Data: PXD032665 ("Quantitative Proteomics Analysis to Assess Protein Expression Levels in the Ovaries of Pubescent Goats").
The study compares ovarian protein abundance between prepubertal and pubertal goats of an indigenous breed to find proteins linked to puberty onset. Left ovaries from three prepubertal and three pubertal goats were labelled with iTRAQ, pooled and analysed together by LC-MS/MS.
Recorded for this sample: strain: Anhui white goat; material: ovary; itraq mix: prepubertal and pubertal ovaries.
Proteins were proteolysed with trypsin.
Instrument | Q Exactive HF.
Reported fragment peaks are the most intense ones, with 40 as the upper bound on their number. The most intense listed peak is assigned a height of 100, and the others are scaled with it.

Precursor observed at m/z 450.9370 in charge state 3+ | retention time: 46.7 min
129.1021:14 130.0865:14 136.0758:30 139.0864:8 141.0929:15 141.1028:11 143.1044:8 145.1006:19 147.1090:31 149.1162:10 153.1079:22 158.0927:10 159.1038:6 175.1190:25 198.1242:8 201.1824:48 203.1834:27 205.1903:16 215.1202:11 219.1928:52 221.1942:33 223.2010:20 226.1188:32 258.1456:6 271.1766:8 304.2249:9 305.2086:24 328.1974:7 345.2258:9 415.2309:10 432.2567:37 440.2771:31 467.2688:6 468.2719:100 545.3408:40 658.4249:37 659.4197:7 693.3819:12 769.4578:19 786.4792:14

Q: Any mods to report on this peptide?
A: Yes, the peptide has an iTRAQ 8-plex tag on the N-terminus.

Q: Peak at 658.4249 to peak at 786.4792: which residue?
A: The gap amounts to 128.0543; the matching residue is glutamine (Q) at residue mass 128.0586.

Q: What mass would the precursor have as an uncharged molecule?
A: Computed: 1349.789 Da. Method: (m/z − 1.00728) × 3.

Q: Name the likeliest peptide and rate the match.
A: [iTRAQ8plex]-YPQLLSGIR, very high

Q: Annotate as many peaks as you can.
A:
mz,ion
468.27,b1
545.34,y5
432.26,y4
658.42,y6
226.12,int(PQ)
440.28,a1
136.08,Imm-Y
175.12,y1
769.46,y7-NH3
786.48,y7
693.38,b3
158.09,y1-NH3
415.23,y4-NH3
345.23,y3
198.12,int(PQ-CO)
271.18,y2-NH3
328.20,y3-NH3
258.15,int(LSG)